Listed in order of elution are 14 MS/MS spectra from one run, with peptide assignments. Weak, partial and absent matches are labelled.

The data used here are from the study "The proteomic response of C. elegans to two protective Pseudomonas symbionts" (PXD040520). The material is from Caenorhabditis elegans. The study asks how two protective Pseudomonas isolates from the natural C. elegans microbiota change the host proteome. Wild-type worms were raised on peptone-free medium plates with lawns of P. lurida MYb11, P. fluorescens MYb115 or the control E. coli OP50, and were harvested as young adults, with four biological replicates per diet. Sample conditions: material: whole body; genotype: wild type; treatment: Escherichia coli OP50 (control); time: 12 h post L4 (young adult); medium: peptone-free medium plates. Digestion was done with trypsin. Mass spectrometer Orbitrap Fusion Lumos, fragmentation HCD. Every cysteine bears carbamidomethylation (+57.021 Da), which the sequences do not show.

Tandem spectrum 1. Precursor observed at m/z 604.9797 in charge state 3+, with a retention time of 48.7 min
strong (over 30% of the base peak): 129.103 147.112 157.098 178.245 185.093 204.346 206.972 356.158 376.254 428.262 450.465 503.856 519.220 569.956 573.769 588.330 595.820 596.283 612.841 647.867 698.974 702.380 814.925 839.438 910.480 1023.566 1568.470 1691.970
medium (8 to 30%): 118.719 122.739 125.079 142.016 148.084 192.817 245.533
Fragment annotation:
a2 157.098
y15++ 814.925
y9 1023.566
y8 910.480
b2 185.093
y7 839.438
y12++ 647.867
y6 702.380
y3 376.254
y1-H2O 129.103
y5 588.330
b5 519.220
b4 356.158
y1 147.112
Putative peptide: (+26)-ASGNYATVIAHNPDTKK
Match confidence: fairly high
Protein: Large ribosomal subunit protein uL2 (rpl-8, Q9XVF7)

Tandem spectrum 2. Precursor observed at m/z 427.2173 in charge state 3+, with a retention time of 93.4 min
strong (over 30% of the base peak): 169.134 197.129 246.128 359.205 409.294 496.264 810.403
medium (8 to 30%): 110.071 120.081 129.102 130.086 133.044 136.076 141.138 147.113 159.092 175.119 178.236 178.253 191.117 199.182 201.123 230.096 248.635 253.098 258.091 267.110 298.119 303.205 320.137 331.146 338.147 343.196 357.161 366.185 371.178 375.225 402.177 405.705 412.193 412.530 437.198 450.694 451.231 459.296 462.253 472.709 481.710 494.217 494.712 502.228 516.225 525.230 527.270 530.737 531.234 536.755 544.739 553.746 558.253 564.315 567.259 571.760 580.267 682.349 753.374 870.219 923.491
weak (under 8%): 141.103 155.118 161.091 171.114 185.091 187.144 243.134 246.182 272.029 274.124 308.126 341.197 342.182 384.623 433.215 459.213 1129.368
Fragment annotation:
y3 359.205
y7 810.403
a2 169.134
b2 197.129
y4 496.264
b3 357.161
y1 175.119
Imm-W 159.092
b5 527.270
Imm-H 110.071
y5 682.349
y4++ 248.635
int. CIG 331.146
y7++ 405.705
y6 753.374
y8 923.491
y8++ 462.253
Imm-C(cam) 133.044
y3-H2O 341.197
y3-NH3 342.182
Putative peptide: (+26)-VACIGAWHPSR
Match confidence: fairly high
Protein: Large ribosomal subunit protein uL3 (rpl-3, P50880)

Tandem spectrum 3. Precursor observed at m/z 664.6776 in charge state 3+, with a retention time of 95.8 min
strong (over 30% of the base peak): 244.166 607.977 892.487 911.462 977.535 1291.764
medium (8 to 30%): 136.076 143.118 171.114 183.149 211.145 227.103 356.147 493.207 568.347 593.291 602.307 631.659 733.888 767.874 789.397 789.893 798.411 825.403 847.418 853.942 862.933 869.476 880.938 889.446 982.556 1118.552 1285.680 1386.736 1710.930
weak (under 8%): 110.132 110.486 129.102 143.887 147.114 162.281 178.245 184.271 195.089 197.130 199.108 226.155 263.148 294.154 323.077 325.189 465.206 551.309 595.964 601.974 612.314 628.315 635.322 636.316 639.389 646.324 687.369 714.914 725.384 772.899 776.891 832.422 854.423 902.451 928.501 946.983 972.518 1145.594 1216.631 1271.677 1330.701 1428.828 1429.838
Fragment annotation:
y16+++ 607.977
y12 1291.764
y16++ 911.462
y2 244.166
y14-NH3++ 789.893
y15++ 862.933
y5 568.347
y14++ 798.411
y17+++ 631.659
a2 143.118
b2 171.114
y8 869.476
y9 982.556
y15-H2O++ 853.942
y16-H2O++ 902.451
y1-H2O 129.102
y13++ 714.914
y17++ 946.983
y13 13C 1429.838
y13 1428.828
y1 147.114
y6 639.389
y15-NH3++ 854.423
y2-H2O 226.155
int. PLN 325.189
Putative peptide: VAPEEHPVLLTEAPLNPK with a potassium ion in place of a proton (+37.956 Da) (unlocalised)
Match confidence: fairly high

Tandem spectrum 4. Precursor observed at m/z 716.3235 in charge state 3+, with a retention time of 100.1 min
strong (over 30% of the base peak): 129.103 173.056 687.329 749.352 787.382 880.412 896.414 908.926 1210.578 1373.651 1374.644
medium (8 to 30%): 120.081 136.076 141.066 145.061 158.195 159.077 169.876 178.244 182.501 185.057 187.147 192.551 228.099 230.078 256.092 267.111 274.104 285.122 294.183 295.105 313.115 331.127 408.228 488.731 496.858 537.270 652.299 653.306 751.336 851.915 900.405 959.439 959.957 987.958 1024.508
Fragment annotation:
y6 749.352
y16++ 908.926
y7 896.414
b2 173.056
y15++ 880.412
y13++ 787.382
y11 13C 1374.644
y1-H2O 129.103
y11 1373.651
y11++ 687.329
y10 1210.578
b4-H2O 313.115
y18++ 987.958
y4 537.270
y8 1024.508
b4 331.127
y17++ 959.439
y16-NH3++ 900.405
int. N(deam)GT-H2O 256.092
y3 408.228
Imm-Y 136.076
y2 294.183
y5 652.299
b3 230.078
int. N(deam)GT 274.104
y14++ 851.915
int. GT 159.077
Imm-F 120.081
a2 145.061
int. GT-H2O 141.066
Putative peptide: GN(deam)GTGGESIYGEKFPDENFK
Match confidence: fairly high

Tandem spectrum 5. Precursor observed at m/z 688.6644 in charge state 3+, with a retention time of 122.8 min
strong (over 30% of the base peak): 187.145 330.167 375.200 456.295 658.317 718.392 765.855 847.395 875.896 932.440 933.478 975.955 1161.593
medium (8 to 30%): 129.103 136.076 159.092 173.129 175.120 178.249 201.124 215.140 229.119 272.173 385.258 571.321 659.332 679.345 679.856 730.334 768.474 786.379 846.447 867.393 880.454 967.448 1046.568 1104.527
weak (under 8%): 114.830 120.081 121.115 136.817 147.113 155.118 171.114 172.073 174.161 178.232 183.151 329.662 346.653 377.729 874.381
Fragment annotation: no ion series assigned
Putative peptide: unidentified

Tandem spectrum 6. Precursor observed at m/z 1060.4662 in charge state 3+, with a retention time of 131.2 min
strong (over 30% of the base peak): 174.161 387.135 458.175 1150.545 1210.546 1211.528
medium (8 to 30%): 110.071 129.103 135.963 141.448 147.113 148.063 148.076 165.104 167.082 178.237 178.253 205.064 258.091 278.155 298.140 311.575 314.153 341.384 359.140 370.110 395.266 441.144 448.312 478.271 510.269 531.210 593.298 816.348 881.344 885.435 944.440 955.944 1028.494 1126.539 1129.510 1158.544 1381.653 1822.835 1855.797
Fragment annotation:
b3 387.135
b4 458.175
y10 1210.546
y1-H2O 129.103
int. PEA 298.140
y4 478.271
y21-CH4SO++ 1126.539
y21++ 1158.544
y2 278.155
a3 359.140
b2 258.091
y8 944.440
y5 593.298
y1 147.113
Imm-H 110.071
Putative peptide: CPEAMFQPSFLGM(ox)ESAGIHETSYN(deam)SIMK
Match confidence: low
Runners-up: CPEAM(ox)FQPSFLGMESAGIHETSYN(deam)SIMK (very low); CPEAMFQP(ox)SFLGMESAGIHETSYN(deam)SIMK (very low)
The site of the modification is ambiguous.
Protein: Actin-1 (act-1, P0DM41)

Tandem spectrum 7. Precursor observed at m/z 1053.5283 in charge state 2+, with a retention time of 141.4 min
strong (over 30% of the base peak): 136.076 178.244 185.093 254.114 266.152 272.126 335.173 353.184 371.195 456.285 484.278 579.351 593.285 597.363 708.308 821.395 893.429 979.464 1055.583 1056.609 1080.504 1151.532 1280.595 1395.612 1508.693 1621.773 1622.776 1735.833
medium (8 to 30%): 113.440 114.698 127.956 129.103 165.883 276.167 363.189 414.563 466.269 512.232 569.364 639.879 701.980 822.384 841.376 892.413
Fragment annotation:
y13 1395.612
y14 1508.693
b3-H2O 254.114
y10 1080.504
y15 13C 1622.776
b5 484.278
y11 1151.532
y9 979.464
y15 1621.773
y5 593.285
y6 708.308
y7 821.395
y12 1280.595
b4-H2O 353.184
b4 371.195
b3 272.126
b6-H2O 579.351
a5 456.285
b6 597.363
b2 185.093
y3 363.189
a6 569.364
b5-H2O 466.269
y8 892.413
y1-H2O 129.103
Putative peptide: SPSVLLLDEATSALDTESEK at M+1
Match confidence: high
Protein: ABC-type xenobiotic transporter (pgp-2, A0A0K3AQN5)

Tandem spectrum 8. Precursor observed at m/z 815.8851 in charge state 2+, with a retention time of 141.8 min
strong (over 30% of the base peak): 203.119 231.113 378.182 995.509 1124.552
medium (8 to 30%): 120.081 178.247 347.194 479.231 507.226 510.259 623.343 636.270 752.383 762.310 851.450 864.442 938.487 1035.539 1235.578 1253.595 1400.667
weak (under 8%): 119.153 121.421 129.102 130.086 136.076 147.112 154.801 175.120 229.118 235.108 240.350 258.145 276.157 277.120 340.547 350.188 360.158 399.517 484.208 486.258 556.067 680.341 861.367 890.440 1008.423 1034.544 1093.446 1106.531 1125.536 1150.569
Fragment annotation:
b2 231.113
y9 995.509
y10 1124.552
a2 203.119
b3 378.182
y11 1253.595
y4 510.259
b4 507.226
y3 347.194
y5 623.343
y6 752.383
Imm-F 120.081
y8 938.487
b5 636.270
y12 1400.667
y7 851.450
a4 479.231
b7-H2O 762.310
y11-H2O 1235.578
y2 276.157
y1-H2O 129.102
int. FE 277.120
Imm-Y 136.076
int. YA 235.108
a3 350.188
int. VE 229.118
y2-H2O 258.145
y10-H2O 1106.531
y1-NH3 130.086
y1 147.112
Putative peptide: (+26)-FGFEEGSVELYAEK
Match confidence: fairly high
Protein: Small ribosomal subunit protein uS3 (rps-3, P48152)

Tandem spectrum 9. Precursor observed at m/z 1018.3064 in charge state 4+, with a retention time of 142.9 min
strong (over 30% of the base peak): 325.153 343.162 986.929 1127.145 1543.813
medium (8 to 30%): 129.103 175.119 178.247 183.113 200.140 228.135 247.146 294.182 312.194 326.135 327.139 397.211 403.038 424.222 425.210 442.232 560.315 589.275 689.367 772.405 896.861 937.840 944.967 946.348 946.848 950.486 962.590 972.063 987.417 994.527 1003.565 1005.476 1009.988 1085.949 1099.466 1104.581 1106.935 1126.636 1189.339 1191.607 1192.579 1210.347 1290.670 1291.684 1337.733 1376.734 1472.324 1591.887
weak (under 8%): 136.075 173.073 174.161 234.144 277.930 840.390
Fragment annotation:
y15 1543.813
y22++ 13C 1127.145
b3 343.162
b3-H2O 325.153
y22++ 1126.636
y36+++ 1210.347
y11 1191.607
b4-H2O 424.222
a2 200.140
b4 442.232
b2 228.135
y26++ 1337.733
b4-NH3 425.210
int. PTL 312.194
y5 560.315
y15++ 772.405
y10 1104.581
y12 1290.670
y1 175.119
y29++ 1472.324
b3-NH3 326.135
y6 689.367
int. PTL-H2O 294.182
Putative peptide: QVDVPTLAGM(ox)VGVLAN(deam)HVPTIGVLKPGVVSVTTNEGTVQR
Match confidence: medium
Runners-up: QVDVP(ox)TLAGMVGVLAN(deam)HVPTIGVLKPGVVSVTTNEGTVQR (very low)
The site of the modification is ambiguous.

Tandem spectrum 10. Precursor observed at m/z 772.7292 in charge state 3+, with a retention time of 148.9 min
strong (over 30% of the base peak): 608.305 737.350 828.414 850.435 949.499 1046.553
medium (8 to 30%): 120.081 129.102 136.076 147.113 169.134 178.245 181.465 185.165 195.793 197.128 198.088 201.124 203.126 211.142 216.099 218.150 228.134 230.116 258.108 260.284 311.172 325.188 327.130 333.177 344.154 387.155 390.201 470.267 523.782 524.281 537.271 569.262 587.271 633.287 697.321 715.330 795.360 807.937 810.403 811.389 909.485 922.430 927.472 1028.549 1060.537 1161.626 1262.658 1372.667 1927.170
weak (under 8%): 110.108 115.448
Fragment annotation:
y10 1046.553
y8 850.435
b8 828.414
y7 737.350
y6 608.305
y9 949.499
b3 216.099
b4-H2O 311.172
y2 218.150
b7 715.330
int. PV 197.128
b8-H2O 810.403
y2-NH3 201.124
int. PV-CO 169.134
y4 390.201
y10++ 13C 524.281
y10++ 523.782
b9 927.472
int. VQ 228.134
y5 537.271
y1-H2O 129.102
b8-NH3 811.389
b6 587.271
int. QT 230.116
y10-H2O 1028.549
y3 333.177
y13-NH3 1372.667
b9-H2O 909.485
b7-H2O 697.321
y1 147.113
b6-H2O 569.262
b3-H2O 198.088
int. EEQ 387.155
int. EQ 258.108
Imm-F 120.081
Putative peptide: GGTLEEQIVQTNPVLEAFGN(deam)AK
Match confidence: high
Protein: Myosin-3 (myo-3, P12844)

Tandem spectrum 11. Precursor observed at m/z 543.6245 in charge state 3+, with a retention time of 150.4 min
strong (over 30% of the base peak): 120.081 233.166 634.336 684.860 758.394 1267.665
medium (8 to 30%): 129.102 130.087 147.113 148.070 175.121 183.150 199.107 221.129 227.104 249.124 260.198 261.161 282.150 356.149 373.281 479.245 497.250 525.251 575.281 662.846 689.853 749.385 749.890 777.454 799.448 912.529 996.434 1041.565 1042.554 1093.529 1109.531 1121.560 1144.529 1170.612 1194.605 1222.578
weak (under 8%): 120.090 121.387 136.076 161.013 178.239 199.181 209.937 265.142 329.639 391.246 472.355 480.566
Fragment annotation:
y11++ 634.336
y12++ 684.860
a2 233.166
y13++ 758.394
y11 1267.665
Imm-F 120.081
y13-H2O++ 13C 749.890
b2 261.161
y13-H2O++ 749.385
y2 260.198
y1 147.113
y9 1041.565
int. FT-CO 221.129
y10 1170.612
int. PE 227.104
y7 777.454
y1-H2O 129.102
y3 373.281
int. FT 249.124
int. TP 199.107
y1-NH3 130.087
y4 472.355
Putative peptide: IFTPEEISSMVLLK plus a sodium ion in place of a proton (+21.982 Da), site not determined
Match confidence: fairly high
Protein: Heat shock protein hsp-1 (hsp-1, P09446)

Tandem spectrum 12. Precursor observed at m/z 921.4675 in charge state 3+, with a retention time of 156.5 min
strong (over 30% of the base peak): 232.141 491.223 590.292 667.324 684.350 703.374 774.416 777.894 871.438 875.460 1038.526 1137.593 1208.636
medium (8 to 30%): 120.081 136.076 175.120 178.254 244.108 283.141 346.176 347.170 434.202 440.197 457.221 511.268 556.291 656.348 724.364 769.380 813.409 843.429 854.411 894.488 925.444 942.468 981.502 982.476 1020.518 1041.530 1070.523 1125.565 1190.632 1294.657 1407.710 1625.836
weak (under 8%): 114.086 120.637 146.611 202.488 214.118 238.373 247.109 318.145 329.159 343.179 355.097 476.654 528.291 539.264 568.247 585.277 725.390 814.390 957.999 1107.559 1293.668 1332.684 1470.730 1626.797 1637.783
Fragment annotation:
y2 232.141
b10 1038.526
y5 491.223
y6 590.292
y7 703.374
y8 774.416
b6 684.350
y9 875.460
y11 1137.593
b6-NH3 667.324
y12 1208.636
y4 434.202
y3 347.170
b5 556.291
b11 1125.565
b14 1407.710
int. PAN 283.141
b4 457.221
b8 894.488
b10-H2O 1020.518
y17-NH3++ 854.411
b4-NH3 440.197
b2 244.108
Imm-F 120.081
y1 175.120
b16 1625.836
y12-H2O 1190.632
Imm-Y 136.076
b11-H2O 1107.559
b5-NH3 539.264
b13 1293.668
b3 343.179
y3-H2O 329.159
int. VN 214.118
Putative peptide: WGVNVQPLSGSPANFAVYTAIVGSN(deam)GR
Match confidence: high
Protein: Serine hydroxymethyltransferase (mel-32, P50432)

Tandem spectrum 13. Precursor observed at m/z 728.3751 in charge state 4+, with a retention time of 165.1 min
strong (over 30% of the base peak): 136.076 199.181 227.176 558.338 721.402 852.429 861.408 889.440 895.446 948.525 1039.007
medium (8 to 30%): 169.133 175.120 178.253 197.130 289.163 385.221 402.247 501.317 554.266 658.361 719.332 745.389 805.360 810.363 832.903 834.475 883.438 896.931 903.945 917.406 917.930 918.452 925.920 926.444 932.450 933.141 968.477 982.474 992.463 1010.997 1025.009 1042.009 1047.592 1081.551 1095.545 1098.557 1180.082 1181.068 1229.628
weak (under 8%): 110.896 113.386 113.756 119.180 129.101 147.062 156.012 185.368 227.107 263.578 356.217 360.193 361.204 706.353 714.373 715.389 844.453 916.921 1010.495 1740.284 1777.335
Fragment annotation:
y5 558.338
y16++ 852.429
y6 721.402
a2 199.181
b2 227.176
y9 948.525
Imm-Y 136.076
y3 402.247
y21++ 1180.082
y4 501.317
y18++ 992.463
y1 175.120
y19++ 1042.009
y20++ 1098.557
y22++ 1229.628
y10 1047.592
int. PV 197.130
y7 834.475
y2 289.163
y3-NH3 385.221
int. PV-CO 169.133
y6++ 361.204
b3 356.217
int. PVY 360.193
b6 715.389
Putative peptide: LLEPVYLVEIQCPEAAVGGIYGVLNR with a calcium ion in place of two protons (+37.947 Da); the site is not settled
Match confidence: fairly high
Protein: Elongation factor 2 (eef-2, P29691)

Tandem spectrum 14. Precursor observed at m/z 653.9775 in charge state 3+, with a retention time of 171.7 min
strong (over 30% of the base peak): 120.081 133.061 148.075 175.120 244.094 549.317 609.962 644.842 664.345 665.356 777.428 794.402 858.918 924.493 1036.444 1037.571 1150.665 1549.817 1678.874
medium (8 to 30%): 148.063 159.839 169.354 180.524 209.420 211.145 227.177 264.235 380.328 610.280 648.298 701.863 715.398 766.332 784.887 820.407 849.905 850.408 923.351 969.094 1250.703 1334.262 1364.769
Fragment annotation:
y7 924.493
y5 664.345
y6 777.428
y4 549.317
y8 1037.571
b2 244.094
y13++ 794.402
y9 1150.665
b9 1036.444
y1 175.120
Imm-F 120.081
y14++ 858.918
y11++ 701.863
b8 923.351
y14-NH3++ 850.408
parent-NH3+++ 648.298
int. LL 227.177
Putative peptide: DQEGQDVLLFIDNIFR, carrying a potassium ion in place of a proton (+37.956 Da) at an undetermined site
Match confidence: fairly high
Protein: ATP synthase subunit beta, mitochondrial (atp-2, P46561)